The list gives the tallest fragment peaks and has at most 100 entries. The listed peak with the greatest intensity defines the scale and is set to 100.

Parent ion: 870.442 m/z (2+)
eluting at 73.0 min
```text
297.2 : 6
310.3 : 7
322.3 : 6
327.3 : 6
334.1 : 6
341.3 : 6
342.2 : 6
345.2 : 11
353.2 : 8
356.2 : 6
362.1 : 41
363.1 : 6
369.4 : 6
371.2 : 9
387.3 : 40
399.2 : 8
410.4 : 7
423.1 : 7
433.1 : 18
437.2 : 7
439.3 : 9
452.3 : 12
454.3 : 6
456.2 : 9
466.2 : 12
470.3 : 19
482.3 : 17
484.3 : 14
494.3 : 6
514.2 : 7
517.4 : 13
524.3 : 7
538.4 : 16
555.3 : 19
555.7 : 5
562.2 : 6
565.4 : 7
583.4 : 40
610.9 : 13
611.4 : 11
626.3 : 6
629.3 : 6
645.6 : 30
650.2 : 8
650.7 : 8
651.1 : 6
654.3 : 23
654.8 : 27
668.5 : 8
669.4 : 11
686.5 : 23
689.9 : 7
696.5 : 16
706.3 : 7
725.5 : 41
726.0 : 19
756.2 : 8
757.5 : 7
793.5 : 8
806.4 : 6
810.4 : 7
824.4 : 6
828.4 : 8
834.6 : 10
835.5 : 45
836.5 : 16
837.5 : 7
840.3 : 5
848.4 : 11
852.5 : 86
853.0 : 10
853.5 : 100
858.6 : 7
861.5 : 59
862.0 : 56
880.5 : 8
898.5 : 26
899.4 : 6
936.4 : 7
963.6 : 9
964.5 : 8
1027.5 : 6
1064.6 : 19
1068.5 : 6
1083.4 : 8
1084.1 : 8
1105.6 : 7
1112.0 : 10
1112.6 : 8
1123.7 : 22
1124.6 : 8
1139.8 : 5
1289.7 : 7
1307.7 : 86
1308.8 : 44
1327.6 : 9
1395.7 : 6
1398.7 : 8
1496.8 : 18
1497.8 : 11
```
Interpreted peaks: {"345.2": "y3", "898.5": "y8", "1123.7": "y10", "1307.7": "y12", "654.8": "y12++", "725.5": "y14++", "362.1": "b3", "433.1": "b4", "470.3": "b9++", "1068.5": "b10", "1395.7": "b13", "1496.8": "b14", "327.3": "y3-H2O", "456.2": "y4-H2O", "555.3": "y5-H2O", "880.5": "y8-H2O", "1105.6": "y10-H2O", "1289.7": "y12-H2O", "824.4": "b8-H2O", "334.1": "a3", "861.5": "precursor-H2O++", "363.1": "b3 isotope", "899.4": "y8 isotope", "1124.6": "y10 isotope", "1308.8": "y12 isotope", "1497.8": "b14 isotope"}
What it could be:
- (fo)-FDAAPSPKPEVVETPK [85%]
Formula: C79H122N18O26
Theoretical neutral mass: 1738.8778 Da
Intensity explained: 34%
Species: Prymnesium parvum
Measured neutral mass: 1738.869 Da

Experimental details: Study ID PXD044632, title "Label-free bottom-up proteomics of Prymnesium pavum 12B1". Source species: Prymnesium parvum. Sample conditions: strain: 12B1; material: lyophilized cell pellet; extract: tryptic peptides (urea/SDS lysate). The sample was digested using trypsin. Instrument and fragmentation method: Orbitrap Fusion, CID. Fragment tolerance: 0.5 m/z.